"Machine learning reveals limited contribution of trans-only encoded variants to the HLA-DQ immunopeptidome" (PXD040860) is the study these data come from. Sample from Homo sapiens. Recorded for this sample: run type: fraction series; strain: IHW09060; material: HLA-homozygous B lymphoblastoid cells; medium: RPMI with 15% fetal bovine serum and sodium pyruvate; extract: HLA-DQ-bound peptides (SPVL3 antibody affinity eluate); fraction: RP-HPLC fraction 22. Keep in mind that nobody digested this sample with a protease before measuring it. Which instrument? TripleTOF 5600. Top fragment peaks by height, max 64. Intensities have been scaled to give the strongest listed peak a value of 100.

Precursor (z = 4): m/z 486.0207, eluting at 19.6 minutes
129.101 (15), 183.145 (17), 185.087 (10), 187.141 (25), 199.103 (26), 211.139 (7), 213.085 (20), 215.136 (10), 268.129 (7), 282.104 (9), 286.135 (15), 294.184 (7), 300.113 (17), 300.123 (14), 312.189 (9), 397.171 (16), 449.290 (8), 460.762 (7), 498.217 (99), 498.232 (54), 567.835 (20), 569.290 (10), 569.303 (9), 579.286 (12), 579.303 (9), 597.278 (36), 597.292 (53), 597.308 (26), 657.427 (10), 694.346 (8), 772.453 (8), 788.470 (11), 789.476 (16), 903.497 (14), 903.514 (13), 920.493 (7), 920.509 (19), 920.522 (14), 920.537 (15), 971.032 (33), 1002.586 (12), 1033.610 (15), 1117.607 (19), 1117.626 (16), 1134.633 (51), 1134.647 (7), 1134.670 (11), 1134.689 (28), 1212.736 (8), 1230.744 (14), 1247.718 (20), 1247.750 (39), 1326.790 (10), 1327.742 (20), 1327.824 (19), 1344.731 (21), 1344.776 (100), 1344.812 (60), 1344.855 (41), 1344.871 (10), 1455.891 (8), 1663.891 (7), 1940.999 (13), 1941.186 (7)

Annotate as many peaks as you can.
789.476 y6, 920.522 y7, 460.762 y7(2+), 1033.610 y8, 1134.647 y9, 567.835 y9(2+), 1247.718 y10, 1344.776 y11, 920.509 y16(2+), 199.103 b2, 286.135 b3, 498.217 b5, 597.292 b6, 694.346 b7, 772.453 y6-NH3, 903.497 y7-NH3, 1117.626 y9-NH3, 1230.744 y10-NH3, 1326.790 y11-H2O, 1327.742 y11-NH3, 268.129 b3-H2O, 579.286 b6-H2O, 569.290 a6, 971.032 precursor(2+), 187.141 LT-CO internal, 213.085 PD internal, 215.136 LT internal, 282.104 SPD-H2O internal, 294.184 PLT-H2O internal, 300.123 SPD internal, 312.189 PLT internal, 397.171 PSPD internal

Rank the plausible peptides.
TPSPDVPLTIMKRKLMN
Chance of being right: 0.99